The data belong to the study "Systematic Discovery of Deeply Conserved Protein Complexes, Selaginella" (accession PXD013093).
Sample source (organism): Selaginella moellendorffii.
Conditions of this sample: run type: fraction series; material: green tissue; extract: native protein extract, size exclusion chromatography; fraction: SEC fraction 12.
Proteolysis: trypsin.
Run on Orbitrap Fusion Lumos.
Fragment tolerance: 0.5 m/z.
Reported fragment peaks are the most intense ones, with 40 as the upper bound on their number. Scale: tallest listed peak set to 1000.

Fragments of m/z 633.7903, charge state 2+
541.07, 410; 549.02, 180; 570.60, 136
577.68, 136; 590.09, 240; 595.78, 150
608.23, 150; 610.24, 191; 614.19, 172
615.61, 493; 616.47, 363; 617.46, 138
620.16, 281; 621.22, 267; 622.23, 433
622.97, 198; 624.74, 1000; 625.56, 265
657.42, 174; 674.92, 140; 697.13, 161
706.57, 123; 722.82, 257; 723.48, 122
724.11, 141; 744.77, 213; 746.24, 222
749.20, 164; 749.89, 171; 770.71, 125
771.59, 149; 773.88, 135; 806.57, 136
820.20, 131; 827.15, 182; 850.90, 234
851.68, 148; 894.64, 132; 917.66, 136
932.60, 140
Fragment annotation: {"y5": 657.42, "y8^2": 541.07, "b5": 610.24, "b6": 697.13, "precursor-H2O^2": 624.74}
Proposed sequence: DAYM(ox)LSFFEK
ID confidence: 0.99
Alternatives: n/a
Matched intensity: 22%
Bonds covered: 3 of 9
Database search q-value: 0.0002
Measured neutral mass: 1265.566 Da
Order not fixed by the main ion series: D1-A2, Y3-L5, F7-K10